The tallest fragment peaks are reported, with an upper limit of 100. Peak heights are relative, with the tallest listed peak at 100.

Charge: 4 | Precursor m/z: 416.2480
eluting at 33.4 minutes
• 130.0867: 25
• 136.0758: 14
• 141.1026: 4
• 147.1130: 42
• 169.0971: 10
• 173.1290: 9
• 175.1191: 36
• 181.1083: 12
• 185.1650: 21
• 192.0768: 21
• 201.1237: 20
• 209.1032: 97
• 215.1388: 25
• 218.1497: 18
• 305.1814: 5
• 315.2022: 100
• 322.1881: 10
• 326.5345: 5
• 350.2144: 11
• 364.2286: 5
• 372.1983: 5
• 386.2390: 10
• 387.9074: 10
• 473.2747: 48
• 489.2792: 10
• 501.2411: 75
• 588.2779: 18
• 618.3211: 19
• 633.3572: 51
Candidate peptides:
1. AHIDGGAKKVVISAPAK: confident, 99%
Mods: none | Formula: C74H128N22O21 | Monoisotopic mass: 1660.9624 Da | Share of listed intensity explained: 55% | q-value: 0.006 | Order taken from the database: A1-H2, D4-V10, V11-I12
What each peak is:
y1: 147.1130
y2: 218.1497
y3: 315.2022
y4: 386.2390
y5: 473.2747
b2: 209.1032
b3: 322.1881
b10++: 489.2792
y1-NH3: 130.0867
y2-NH3: 201.1237
a2: 181.1083
AP-CO internal: 141.1026
AP internal: 169.0971

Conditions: The peptides result from digestion with trypsin. Instrument used: Q Exactive.